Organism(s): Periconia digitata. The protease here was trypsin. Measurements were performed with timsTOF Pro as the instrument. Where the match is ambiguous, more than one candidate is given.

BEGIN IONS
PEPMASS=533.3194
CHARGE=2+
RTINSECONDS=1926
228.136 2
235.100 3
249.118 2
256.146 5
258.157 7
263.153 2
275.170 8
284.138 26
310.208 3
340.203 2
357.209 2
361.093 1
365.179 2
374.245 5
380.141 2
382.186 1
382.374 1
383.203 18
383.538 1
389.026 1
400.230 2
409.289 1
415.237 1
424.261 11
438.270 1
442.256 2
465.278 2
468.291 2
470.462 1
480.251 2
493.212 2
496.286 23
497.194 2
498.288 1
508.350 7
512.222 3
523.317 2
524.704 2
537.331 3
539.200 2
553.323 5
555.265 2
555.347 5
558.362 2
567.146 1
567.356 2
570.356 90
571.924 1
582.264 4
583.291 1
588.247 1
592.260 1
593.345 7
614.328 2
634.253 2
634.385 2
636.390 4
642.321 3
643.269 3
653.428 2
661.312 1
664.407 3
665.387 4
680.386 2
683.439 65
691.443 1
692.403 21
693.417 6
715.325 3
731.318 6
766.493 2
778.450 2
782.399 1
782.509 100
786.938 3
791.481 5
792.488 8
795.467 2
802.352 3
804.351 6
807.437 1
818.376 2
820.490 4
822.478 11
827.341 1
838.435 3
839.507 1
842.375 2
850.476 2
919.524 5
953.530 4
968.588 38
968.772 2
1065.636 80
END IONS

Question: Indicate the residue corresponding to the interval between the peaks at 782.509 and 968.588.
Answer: The step is 186.079; tryptophan (W) has residue mass 186.079 and matches it.

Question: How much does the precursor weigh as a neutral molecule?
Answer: 1064.624 Da [(m/z − 1.00728) × 2].

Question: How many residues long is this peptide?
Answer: The peptide has 9 residues.

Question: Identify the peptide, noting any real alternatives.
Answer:
* PWVLPVVQK	high

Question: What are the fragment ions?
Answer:
* 256.146 = a2
* 275.170 = y2
* 284.138 = b2
* 310.208 = internal-VLP
* 357.209 = y3-NH3
* 374.245 = y3
* 383.203 = b3
* 468.291 = a4
* 496.286 = b4
* 553.323 = y5-NH3
* 570.356 = y5
* 593.345 = b5
* 683.439 = y6
* 692.403 = b6
* 782.509 = y7
* 791.481 = b7
* 919.524 = b8
* 968.588 = y8
* 1065.636 = p